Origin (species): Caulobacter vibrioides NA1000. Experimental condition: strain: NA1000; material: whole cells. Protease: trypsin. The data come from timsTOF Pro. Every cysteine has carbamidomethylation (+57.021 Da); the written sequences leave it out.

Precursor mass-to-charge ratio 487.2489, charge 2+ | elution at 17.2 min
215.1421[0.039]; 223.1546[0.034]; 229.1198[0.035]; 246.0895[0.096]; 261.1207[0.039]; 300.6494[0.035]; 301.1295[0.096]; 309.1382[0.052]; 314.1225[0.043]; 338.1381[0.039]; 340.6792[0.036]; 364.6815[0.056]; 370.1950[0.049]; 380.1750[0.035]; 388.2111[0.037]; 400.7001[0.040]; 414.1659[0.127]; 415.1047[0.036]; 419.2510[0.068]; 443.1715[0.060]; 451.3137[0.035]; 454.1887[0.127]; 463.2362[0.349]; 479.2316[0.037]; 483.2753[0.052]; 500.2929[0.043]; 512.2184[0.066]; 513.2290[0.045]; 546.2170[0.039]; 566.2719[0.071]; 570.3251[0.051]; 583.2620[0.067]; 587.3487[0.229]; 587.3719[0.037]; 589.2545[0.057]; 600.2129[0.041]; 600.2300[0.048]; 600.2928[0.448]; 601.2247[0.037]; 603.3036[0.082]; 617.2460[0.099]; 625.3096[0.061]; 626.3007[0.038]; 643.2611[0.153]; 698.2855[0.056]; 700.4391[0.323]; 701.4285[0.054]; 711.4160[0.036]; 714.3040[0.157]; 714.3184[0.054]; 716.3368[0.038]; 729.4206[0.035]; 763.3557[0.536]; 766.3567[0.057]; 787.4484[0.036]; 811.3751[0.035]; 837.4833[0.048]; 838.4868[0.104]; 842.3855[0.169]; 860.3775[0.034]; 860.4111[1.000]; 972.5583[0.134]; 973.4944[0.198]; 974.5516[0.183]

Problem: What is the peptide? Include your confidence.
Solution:
1. LPYHNMAK (0.99)

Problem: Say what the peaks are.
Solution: y5++ at 300.6494; internal HNMA at 454.1887; y4 at 463.2362; internal YHNM at 546.2170; y5-NH3 at 583.2620; y5 at 600.2928; b5 at 625.3096; internal PYHNMA at 714.3040; y6 at 763.3557; y7 at 860.4111; precursor at 973.4944

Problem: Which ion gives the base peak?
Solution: It is y7 at m/z 860.4111: the last 7 residues (PYHNMAK), charge 1+.

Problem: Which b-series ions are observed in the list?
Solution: b5.

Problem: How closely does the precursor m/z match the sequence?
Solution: The deviation from the calculated m/z of 487.2498 is -1.9 ppm.